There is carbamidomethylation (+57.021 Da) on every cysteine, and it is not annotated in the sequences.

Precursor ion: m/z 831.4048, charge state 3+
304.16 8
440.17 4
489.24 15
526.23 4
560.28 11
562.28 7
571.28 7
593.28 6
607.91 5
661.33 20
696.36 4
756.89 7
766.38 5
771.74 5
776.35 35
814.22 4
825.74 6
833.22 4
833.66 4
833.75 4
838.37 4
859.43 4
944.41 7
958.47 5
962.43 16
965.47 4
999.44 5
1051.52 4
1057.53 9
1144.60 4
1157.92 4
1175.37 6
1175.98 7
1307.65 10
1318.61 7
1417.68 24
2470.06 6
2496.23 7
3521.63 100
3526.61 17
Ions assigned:
  304.16 y2 +ER
  489.24 y4 +GQ
  560.28 y5 +A
  661.33 y6 +T
  776.35 y7 +D
  962.43 y8 +W
  958.47 b8
  1057.53 b9 +V
  1417.68 b12 +TMQ
  944.41 y8-H2O
  593.28 y10-H2O++
  571.28 b10-NH3++
  756.89 b13-H2O++
Suggested sequence: EVMVDDRLVTMQIWDTAGQER
Match confidence: strong, 90%
Chemical formula: C105H170N30O36S2; Calculated mass: 2491.1835 Da; Mass error: +3.6 ppm; Backbone bonds with an ion: 9 of 20; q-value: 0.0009; Organism: Homo sapiens; Observed mass: 2491.193 Da; Order taken from the database: E1-L8, T10-Q12, G18-Q19, E20-R21

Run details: Sample organism: Homo sapiens. The sample: strain: Caco-2; material: cells. The proteins underwent trypsin digestion. The mass spectrometer was Q Exactive. Fragments with a clear isotope pattern were recalculated as singly charged ions.